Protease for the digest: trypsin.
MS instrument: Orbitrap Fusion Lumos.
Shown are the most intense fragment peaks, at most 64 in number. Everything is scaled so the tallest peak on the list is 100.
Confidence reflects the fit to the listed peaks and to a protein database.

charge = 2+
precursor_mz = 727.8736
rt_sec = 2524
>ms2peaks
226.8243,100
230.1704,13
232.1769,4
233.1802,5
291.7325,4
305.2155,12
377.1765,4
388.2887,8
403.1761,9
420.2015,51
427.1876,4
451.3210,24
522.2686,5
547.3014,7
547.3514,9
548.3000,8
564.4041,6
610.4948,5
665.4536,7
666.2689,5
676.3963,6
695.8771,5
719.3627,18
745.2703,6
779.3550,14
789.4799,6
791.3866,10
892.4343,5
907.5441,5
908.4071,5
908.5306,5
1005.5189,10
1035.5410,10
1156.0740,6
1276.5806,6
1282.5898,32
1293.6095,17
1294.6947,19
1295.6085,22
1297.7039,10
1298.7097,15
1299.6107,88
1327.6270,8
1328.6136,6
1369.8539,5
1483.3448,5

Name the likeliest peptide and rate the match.
NK[TMTpro]ELMDNMR (98%)

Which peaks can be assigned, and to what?
y3 420.2015 | y5 666.2689 | y6 779.3550 | y7 908.4071 | b2 547.3514 | b3 676.3963 | b4 789.4799 | b6 1035.5410 | y3-NH3 403.1761 | p-NH3++ 719.3627 | whole tag 305.2155

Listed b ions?
b2, b3, b4 and b6.